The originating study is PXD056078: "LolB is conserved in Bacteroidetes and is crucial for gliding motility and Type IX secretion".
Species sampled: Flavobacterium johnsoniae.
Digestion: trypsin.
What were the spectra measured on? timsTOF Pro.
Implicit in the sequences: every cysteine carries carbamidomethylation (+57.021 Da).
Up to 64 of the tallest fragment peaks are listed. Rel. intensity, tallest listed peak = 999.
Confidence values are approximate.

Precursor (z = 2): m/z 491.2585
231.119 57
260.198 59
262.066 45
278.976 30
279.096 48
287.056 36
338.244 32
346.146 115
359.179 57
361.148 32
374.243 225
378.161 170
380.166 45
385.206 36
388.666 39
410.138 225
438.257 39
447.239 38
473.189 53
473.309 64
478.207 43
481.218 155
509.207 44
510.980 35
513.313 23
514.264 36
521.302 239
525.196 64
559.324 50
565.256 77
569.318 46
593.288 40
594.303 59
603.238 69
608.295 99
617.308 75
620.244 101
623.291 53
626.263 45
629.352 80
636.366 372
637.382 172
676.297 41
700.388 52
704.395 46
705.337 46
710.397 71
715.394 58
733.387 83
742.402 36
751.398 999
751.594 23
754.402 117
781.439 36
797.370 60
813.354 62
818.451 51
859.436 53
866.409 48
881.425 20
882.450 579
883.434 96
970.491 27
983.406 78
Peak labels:
374.243 → y3 +INK
473.309 → y4 +V
636.366 → y5 +Y
751.398 → y6 +D
882.450 → y7 +M
231.119 → b2 +VM
346.146 → b3 +D
509.207 → b4 +Y
733.387 → y6-18
410.138 → MDY internal
Sequence: VMDYVINK, probability 99%
Formula: C44H72N10O13S; Monoisotopic mass: 980.5001 Da; Precursor error: +2.4 ppm; Share of listed intensity explained: 45%; Bond coverage: 5 of 7; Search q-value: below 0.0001; Residues the ladder does not order: I6-K8